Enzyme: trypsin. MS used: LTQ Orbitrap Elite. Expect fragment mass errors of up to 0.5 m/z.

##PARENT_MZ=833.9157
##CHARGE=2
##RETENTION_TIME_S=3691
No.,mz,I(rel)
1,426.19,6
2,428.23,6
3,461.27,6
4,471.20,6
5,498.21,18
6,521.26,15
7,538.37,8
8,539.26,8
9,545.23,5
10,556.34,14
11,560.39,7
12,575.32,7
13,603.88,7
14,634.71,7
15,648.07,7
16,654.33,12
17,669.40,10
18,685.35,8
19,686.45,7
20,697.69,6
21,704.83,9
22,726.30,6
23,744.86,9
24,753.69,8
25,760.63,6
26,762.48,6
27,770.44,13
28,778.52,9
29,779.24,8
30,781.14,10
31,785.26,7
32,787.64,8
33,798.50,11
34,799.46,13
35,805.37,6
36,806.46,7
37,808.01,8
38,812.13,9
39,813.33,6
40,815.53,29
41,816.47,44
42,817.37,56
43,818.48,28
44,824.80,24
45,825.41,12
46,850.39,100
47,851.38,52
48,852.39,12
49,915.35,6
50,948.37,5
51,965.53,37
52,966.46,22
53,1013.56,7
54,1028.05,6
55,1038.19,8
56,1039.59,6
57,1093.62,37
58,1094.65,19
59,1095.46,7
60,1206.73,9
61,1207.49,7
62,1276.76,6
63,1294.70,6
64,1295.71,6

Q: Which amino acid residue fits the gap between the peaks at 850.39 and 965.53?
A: The residue mass of aspartate (D) is 115.03, which matches the gap of 115.14.

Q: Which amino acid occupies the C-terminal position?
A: That is arginine (R).

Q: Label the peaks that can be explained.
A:
498.21: y3 +YC(cam)R
654.33: y5 +GV
850.39: y7 +PV
965.53: y8 +D
1093.62: y9 +K
1206.73: y10 +L
603.88: y10²⁺
461.27: b5
817.37: b8 +LKD
1013.56: b10 +PV
948.37: y8-NH3
1276.76: y11-NH3
556.34: b6-H2O
685.35: b7-NH3
799.46: b8-H2O
824.80: p-H2O²⁺
818.48: b8 isotope
851.38: y7 isotope
966.46: y8 isotope
1094.65: y9 isotope

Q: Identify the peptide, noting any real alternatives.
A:
- GSQTSLKDPVGVYC(cam)R - high

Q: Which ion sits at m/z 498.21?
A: That's y3 at m/z 498.21, in other words the last 3 residues (YCR), charge 1+.